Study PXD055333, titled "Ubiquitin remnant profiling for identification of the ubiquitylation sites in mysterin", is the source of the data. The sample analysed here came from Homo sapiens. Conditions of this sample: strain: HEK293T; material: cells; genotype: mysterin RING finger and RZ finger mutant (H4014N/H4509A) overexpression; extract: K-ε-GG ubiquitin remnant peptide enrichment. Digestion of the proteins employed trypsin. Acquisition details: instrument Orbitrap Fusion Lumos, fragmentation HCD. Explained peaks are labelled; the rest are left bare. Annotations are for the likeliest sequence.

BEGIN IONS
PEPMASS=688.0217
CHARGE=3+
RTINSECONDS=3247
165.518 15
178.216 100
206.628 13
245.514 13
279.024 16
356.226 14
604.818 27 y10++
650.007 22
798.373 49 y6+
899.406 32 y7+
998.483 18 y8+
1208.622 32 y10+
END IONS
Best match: GPDAASK[GG]LPLVTPHTQC[Carbamidomethyl]R 60%